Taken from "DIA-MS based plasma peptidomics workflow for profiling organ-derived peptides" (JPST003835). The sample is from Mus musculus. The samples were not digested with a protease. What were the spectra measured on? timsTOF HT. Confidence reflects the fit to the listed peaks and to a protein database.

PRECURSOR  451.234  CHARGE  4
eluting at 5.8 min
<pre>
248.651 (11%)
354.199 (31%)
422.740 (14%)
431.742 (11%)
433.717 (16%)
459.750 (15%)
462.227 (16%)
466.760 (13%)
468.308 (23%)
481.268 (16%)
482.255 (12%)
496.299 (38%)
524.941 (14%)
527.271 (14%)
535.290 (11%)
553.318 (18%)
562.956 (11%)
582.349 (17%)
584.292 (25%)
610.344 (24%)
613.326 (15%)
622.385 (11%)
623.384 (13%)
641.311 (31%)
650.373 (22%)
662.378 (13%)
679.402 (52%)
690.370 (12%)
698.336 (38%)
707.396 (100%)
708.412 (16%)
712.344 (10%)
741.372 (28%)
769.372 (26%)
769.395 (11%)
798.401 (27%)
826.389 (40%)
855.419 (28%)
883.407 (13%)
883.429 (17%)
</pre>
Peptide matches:
1) RKGPGPGGPGGAGGARGGAGGGP, probability 90%
Modifications: none | Explained intensity: 36% | Cleavages seen: 7 of 22 | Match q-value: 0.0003 | Protein match: Neurogranin (Nrgn, P60761) | Location: 53-75 | Stretches of unproven order: R1-G5, P6-G7, P9-G11, A12-G18, A19-G20
Peak identities: 248.651 = b5 2+, 354.199 = b8 2+, 459.750 = b11 2+, 482.255 = b18 3+, 496.299 = b5, 524.941 = b20 3+, 562.956 = b22 3+, 650.373 = b7, 679.402 = a8, 690.370 = b8-NH3, 707.396 = b8